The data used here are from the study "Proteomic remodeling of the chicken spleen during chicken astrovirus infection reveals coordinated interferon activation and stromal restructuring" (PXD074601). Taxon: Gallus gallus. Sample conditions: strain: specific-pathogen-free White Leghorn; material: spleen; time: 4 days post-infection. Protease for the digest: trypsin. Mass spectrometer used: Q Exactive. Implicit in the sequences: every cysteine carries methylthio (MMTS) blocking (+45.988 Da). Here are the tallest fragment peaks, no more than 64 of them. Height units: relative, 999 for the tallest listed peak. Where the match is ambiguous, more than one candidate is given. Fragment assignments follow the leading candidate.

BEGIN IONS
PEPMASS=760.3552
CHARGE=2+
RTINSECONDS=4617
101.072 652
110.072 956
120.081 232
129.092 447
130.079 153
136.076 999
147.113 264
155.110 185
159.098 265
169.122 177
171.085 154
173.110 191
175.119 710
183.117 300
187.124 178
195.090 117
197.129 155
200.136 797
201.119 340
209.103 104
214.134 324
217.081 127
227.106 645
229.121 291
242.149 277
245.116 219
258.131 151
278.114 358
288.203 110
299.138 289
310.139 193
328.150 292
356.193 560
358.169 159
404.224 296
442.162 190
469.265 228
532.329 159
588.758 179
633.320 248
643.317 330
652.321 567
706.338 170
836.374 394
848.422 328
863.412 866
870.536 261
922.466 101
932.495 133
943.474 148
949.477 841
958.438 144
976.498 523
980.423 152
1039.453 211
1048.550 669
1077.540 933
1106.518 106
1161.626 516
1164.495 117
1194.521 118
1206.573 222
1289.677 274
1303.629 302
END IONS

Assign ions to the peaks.
175.12 y1 | 633.32 y5 | 863.41 y7 | 976.50 y8 | 1077.54 y9 | 1206.57 y10 | 1303.63 y11 | 652.32 y11^2 | 217.08 b2 | 643.32 y11-H2O^2 | 310.14 PET-H2O internal | 328.15 PET internal

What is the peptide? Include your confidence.
1. TDPETLTEEEISR - 90%

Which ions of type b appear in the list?
b2.

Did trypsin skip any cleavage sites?
Missed sites: 0.